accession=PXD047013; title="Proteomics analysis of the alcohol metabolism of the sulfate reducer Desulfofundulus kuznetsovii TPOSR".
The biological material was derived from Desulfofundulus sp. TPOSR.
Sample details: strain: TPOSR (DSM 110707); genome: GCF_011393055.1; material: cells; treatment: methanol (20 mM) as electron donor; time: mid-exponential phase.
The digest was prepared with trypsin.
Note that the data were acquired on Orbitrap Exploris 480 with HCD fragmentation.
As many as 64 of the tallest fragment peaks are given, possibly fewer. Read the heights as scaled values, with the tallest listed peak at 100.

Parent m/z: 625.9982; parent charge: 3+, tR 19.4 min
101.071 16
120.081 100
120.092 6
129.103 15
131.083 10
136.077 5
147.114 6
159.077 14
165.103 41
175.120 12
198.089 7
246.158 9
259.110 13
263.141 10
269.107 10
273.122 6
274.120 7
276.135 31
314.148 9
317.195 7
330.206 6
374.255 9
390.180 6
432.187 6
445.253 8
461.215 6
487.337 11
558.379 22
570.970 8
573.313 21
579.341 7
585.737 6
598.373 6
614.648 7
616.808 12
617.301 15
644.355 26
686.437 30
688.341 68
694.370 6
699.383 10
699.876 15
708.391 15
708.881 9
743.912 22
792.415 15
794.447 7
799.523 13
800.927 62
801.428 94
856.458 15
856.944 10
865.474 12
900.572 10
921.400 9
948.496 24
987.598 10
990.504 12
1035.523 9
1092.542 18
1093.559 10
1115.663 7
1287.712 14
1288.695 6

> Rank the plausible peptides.
FQNAQGDQSTLQAIARK
Estimated confidence: very strong
Competing matches: nothing close

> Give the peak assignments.
147.114 [y1+]; 374.255 [y3+]; 487.337 [y4+]; 558.379 [y5+]; 686.437 [y6+]; 799.523 [y7+]; 900.572 [y8+]; 987.598 [y9+]; 1115.663 [y10+]; 1287.712 [y12+]; 644.355 [y12++]; 708.391 [y13++]; 743.912 [y14++]; 800.927 [y15++]; 276.135 [b2+]; 390.180 [b3+]; 461.215 [b4+]; 129.103 [y1-H2O+]; 699.383 [y13-H2O++]; 699.876 [y13-NH3++]; 792.415 [y15-NH3++]; 259.110 [b2-NH3+]; 314.148 [int. QNA]; 101.071 [Imm-Q]; 120.081 [Imm-F]; 801.428 [y15++ M+1]

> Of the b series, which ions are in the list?
b2, b3 and b4.

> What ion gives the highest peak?
m/z: 120.081 | Ion: Imm-F | Description: the immonium ion of phenylalanine

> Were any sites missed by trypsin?
1: after R16.